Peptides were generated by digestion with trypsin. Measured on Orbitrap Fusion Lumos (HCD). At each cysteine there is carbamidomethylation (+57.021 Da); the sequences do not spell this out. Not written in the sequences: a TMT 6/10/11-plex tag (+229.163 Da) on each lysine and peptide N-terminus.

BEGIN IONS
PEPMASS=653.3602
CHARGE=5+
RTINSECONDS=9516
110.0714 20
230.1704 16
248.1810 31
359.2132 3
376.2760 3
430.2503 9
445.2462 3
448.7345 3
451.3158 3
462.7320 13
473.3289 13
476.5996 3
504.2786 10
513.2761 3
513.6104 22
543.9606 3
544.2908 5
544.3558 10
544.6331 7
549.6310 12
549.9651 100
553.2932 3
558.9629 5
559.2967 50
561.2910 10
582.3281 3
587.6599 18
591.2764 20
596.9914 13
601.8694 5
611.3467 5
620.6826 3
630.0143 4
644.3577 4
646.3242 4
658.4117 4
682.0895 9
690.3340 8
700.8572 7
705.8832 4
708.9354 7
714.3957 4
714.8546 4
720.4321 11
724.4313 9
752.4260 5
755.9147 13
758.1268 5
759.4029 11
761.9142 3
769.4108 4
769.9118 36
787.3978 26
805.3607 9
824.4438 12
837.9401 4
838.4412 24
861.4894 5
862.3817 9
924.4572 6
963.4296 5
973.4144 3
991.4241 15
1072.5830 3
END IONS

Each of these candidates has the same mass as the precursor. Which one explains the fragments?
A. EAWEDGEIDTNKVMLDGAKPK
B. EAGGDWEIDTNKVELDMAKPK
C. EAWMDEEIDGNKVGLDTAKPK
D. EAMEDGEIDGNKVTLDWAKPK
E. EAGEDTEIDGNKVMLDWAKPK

Final answer: D, EAMEDGEIDGNKVTLDWAKPK.

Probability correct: 99%
Identified fragments: 376.28 y1+, 473.33 y2+, 451.32 y4++, 544.36 y5++, 601.87 y6++, 658.41 y7++, 708.94 y8++, 682.09 y12+++, 720.43 y13+++, 758.13 y14+++, 359.21 b1+, 430.25 b2+, 561.29 b3+, 690.33 b4+, 805.36 b5+, 862.38 b6+, 991.42 b7+, 973.41 b7-H2O+, 963.43 a7+, 230.17 whole tag